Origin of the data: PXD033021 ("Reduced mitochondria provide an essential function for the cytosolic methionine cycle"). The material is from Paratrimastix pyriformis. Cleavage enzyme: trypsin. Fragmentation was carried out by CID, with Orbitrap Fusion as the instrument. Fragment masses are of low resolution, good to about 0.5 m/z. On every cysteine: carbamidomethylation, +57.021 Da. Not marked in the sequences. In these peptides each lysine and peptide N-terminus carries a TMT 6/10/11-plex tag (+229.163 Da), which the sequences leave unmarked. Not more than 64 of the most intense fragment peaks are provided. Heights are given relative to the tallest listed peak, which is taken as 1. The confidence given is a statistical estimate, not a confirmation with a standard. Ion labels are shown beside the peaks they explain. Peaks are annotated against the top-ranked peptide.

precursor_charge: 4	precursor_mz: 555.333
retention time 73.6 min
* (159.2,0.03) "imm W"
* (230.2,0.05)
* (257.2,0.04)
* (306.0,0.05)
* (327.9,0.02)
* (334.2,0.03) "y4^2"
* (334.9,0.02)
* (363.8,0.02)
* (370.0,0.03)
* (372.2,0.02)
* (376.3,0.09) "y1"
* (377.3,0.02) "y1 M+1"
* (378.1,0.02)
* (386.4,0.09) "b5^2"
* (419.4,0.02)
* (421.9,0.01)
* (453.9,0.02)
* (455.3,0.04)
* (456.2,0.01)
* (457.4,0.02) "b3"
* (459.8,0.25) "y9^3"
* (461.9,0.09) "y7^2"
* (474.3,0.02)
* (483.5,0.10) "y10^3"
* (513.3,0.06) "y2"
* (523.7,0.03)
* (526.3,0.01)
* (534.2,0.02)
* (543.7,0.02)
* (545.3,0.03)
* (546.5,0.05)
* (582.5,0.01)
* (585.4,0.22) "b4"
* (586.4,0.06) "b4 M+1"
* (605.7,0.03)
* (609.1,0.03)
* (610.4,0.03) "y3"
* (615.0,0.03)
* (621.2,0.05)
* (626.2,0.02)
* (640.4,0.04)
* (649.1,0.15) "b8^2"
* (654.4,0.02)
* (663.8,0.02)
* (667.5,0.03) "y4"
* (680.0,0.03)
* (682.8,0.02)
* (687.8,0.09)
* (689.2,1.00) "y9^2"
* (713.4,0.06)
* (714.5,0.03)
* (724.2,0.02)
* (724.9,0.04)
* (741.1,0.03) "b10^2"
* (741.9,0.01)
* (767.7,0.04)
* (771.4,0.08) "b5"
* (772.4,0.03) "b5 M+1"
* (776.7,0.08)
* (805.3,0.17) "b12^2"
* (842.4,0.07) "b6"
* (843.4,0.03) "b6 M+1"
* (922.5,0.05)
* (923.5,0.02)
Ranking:
#1 LGGQWAPKPSAGPHK (0.99)
Elemental formula: C94[13C]12H167N24[15N]3O24; Theoretical neutral mass: 2217.2991 Da; Backbone bonds with an ion: 10 of 14; Protein match: 40S ribosomal protein S4 (PAPYR_1724, A0ABQ8UVP0); Location: 23-37